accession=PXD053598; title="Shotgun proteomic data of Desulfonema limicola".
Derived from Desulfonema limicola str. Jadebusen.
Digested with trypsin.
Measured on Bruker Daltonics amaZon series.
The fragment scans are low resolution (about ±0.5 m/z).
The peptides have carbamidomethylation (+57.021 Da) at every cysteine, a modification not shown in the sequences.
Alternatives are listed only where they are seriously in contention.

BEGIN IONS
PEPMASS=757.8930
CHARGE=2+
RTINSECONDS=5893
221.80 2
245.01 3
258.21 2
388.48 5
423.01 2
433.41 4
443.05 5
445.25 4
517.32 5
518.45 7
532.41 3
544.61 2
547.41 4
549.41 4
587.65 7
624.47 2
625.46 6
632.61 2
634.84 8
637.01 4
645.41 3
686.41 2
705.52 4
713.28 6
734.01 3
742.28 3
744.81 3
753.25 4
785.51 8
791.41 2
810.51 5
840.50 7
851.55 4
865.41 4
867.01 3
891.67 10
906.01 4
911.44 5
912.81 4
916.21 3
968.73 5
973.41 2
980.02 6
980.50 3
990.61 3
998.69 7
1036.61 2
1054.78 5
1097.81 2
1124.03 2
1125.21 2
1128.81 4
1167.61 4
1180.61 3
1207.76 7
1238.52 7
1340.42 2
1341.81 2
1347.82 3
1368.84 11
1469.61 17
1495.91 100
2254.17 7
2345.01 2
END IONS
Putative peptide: VFTIYEGTSEIQK (0.99)
Mods: none
Elemental formula: C69H107N15O23
Monoisotopic mass: 1513.7664 Da
Intensity explained: 20%
Protein match: Cyclohex-1-ene-1-carbonyl-CoA dehydrogenase (bcd, A0A975B9W8)
Protein positions: 359-371
Precursor neutral mass: 1513.771 Da
Residues whose order the peaks leave open: V1-T3, E6-G7, I11-Q12
Marked peaks:
1368.84 b12
891.67 y8
998.69 b9
517.32 y4
1054.78 y9
388.48 y3
810.51 b7
911.44 b8
705.52 y6
433.41 a4
1167.61 y10
980.50 b9-H2O
1036.61 y9-H2O
624.47 b5
258.21 y2-NH3